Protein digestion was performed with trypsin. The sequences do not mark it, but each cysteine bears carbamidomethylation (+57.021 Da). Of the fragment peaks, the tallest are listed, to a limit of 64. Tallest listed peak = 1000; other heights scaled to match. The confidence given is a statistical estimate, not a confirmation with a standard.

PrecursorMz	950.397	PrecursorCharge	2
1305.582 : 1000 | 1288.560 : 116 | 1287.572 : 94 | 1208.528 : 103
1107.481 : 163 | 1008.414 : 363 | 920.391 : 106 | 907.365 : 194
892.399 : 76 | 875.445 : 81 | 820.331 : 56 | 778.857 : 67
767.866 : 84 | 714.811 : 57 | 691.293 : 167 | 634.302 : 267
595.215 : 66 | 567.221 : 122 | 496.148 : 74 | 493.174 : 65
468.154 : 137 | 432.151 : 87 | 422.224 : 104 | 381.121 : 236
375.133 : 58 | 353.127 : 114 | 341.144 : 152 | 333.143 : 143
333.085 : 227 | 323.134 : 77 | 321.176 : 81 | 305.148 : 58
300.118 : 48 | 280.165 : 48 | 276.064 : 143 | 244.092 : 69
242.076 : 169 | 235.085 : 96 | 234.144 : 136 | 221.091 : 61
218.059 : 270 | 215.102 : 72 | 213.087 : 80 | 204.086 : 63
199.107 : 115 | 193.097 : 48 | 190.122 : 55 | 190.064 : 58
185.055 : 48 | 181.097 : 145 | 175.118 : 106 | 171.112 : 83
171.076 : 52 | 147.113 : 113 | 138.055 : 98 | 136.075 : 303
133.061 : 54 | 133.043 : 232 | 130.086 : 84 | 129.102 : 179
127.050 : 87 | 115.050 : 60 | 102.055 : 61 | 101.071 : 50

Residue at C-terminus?
Arginine [R].

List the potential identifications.
VDCGYPTVTSEQCNNR (prob. 99%)

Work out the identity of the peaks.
[(101.071, "Q immonium"), (102.055, "E immonium"), (133.043, "C(cam) immonium"), (136.075, "Y immonium"), (175.118, "y1"), (215.102, "b2"), (333.085, "int DCG"), (375.133, "b3"), (381.121, "int CGY"), (432.151, "b4"), (496.148, "int DCGY"), (567.221, "a5"), (595.215, "b5"), (691.293, "y5"), (820.331, "y6"), (907.365, "y7"), (1008.414, "y8"), (1107.481, "y9"), (1208.528, "y10"), (1287.572, "y11-H2O"), (1288.560, "y11-NH3"), (1305.582, "y11")]